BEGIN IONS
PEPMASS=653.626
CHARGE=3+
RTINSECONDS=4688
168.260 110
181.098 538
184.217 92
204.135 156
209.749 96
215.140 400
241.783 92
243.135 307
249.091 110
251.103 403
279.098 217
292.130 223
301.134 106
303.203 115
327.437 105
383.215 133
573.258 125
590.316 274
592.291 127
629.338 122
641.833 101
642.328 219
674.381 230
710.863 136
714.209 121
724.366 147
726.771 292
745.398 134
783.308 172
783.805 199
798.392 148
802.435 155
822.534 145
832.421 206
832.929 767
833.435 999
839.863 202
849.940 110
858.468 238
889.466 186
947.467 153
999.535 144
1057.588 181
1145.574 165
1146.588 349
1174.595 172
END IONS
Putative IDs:
* M(+15.99)TDSFTEQADQVTADVGK (probable)
Elemental formula: C80H127N21O34S
Calculated monoisotopic mass: 1957.8575 Da
Cleavages seen: 4 of 17
Source protein: Dihydropteridine reductase (Qdpr, Q8BVI4)
Protein positions: 53-70
Observed mass: 1957.856 Da
Residues whose order the peaks leave open: M1-T2, D3-V12, T13-D15, G17-K18
Fragment annotation: y6 at 590.32 | y2 at 204.14 | y3 at 303.20 | b2 at 249.09

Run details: Sample species: Mus musculus. The enzyme used for digestion was trypsin. The fragmentation method was HCD, and the measurements were made on Orbitrap Exploris 480.